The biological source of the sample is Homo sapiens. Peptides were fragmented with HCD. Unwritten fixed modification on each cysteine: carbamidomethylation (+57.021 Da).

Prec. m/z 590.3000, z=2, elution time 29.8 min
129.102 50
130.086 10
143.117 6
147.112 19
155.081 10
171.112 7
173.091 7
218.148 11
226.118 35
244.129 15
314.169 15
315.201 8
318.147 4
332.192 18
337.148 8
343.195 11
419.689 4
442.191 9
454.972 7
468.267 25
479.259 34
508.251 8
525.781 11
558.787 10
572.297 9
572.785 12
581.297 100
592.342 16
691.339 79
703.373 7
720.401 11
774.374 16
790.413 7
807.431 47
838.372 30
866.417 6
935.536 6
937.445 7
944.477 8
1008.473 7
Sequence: EDKSQLFNAK (confidence 0.99)
Calculated monoisotopic mass: 1178.5932 Da; Intensity explained: 56%; Observed mass: 1178.585 Da
Fragment ions: y(1)-H2O 129.102 | y(1)-NH3 130.086 | y(1) 147.112 | y(2) 218.148 | int DK 244.129 | y(3) 332.192 | b(4)-H2O 442.191 | y(8)++ 468.267 | y(4) 479.259 | y(9)++ 525.781 | parent-H2O++ 581.297 | y(5) 592.342 | y(6)-NH3 703.373 | y(6) 720.401 | y(7)-NH3 790.413 | y(7) 807.431 | y(8) 935.536